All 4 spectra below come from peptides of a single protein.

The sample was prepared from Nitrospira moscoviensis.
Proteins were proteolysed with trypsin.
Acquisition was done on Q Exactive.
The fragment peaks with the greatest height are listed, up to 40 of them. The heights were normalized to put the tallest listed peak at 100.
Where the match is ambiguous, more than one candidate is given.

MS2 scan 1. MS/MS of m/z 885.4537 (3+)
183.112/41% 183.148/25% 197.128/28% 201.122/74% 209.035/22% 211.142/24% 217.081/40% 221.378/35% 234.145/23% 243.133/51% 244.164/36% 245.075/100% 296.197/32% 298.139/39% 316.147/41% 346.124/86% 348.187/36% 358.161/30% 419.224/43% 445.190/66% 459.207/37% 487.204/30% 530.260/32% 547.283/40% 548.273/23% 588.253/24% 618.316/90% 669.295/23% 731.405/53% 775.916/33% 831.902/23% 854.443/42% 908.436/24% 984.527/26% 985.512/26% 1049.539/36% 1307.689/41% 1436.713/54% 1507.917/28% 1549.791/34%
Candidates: {"VTDEIEFLSAIEGDKYIIAQANSK": 0.99}
Peak assignments: b(2)-H2O = 183.11; b(2) = 201.12; int TD = 217.08; y(2) = 234.15; int EI = 243.13; int DE = 245.08; b(3)-H2O = 298.14; b(3) = 316.15; int TDE = 346.12; y(3) = 348.19; int DEI = 358.16; y(4) = 419.22; b(4) = 445.19; int TDEI = 459.21; int DEIE = 487.20; y(5)-NH3 = 530.26; y(5) = 547.28; y(6) = 618.32; b(6)-H2O = 669.30; y(7) = 731.41; y(16)^2+ = 854.44; y(18)^2+ = 984.53; y(12) = 1307.69; y(13) = 1436.71; y(14) = 1549.79

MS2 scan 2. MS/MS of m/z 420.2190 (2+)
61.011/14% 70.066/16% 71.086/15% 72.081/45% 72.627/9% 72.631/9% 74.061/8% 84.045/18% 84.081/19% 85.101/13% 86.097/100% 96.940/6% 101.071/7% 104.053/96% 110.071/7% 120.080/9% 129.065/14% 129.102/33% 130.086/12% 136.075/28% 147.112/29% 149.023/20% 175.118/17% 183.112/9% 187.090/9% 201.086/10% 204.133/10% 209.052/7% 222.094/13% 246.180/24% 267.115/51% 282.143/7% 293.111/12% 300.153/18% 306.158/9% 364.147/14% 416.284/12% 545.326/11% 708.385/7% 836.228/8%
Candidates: {"MYEAVVK": 0.99}
Peak assignments: imm. V = 72.08; imm. E-H2O = 84.05; imm. K-NH3 = 84.08; imm. M = 104.05; y(1)-H2O = 129.10; y(1)-NH3 = 130.09; imm. Y = 136.08; y(1) = 147.11; int EA = 201.09; y(2) = 246.18; a(2) = 267.12; int EAV-H2O = 282.14; int YE = 293.11; int EAV = 300.15; int YEA = 364.15; y(4) = 416.28; y(5) = 545.33; y(6) = 708.39

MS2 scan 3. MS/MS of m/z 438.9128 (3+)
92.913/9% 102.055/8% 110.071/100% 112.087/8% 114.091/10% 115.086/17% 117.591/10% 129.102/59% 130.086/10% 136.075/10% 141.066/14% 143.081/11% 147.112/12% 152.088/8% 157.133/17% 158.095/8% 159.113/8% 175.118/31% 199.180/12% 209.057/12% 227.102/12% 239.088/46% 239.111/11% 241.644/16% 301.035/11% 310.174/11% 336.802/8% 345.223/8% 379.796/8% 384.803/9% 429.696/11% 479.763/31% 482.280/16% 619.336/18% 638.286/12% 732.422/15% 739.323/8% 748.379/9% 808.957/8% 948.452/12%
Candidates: {"KLDPEIHHGLR": 0.99}
Peak assignments: imm. E = 102.06; imm. H = 110.07; imm. R-NH3 = 112.09; y(1) = 175.12; y(4)^2+ = 241.64; y(5)^2+ = 310.17; y(3) = 345.22; y(8)^2+ = 479.76; y(4) = 482.28; y(5) = 619.34; y(6) = 732.42

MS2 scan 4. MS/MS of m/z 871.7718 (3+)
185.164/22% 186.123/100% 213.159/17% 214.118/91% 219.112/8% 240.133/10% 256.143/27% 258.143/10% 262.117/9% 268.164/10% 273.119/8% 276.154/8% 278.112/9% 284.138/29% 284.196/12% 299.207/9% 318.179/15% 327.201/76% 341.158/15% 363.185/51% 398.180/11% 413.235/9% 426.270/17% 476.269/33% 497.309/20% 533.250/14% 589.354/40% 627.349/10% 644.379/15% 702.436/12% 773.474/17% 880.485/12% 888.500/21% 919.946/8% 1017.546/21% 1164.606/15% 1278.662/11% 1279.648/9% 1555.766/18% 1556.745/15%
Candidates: {"NVLVAFMPWGGYNFEDAILLSEK": 0.99}
Peak assignments: int VL-CO = 185.16; a(2) = 186.12; int VL = 213.16; b(2) = 214.12; int AF = 219.11; int PW-CO = 256.14; y(2)-H2O = 258.14; int NF = 262.12; y(2) = 276.15; int YN = 278.11; int PW = 284.14; int LVA = 284.20; a(3) = 299.21; int VAF = 318.18; b(3) = 327.20; int PWG = 341.16; y(3) = 363.19; int PWGG = 398.18; int DAIL = 413.24; b(4) = 426.27; y(4) = 476.27; b(5) = 497.31; y(5) = 589.35; b(6)-NH3 = 627.35; b(6) = 644.38; y(6) = 702.44; y(7) = 773.47; y(8) = 888.50; y(16)^2+ = 919.95; y(9) = 1017.55; y(10) = 1164.61; y(11) = 1278.66; y(14) = 1555.77

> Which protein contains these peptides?
DNA-directed RNA polymerase subunit beta (rpoB, A0A0K2GAJ6).

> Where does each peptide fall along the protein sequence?
KLDPEIHHGLR (246-256), VTDEIEFLSAIEGDKYIIAQANSK (606-629), NVLVAFMPWGGYNFEDAILLSEK (807-829), MYEAVVK (1278-1284).

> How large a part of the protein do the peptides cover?
5% of the sequence (65 out of 1318 residues).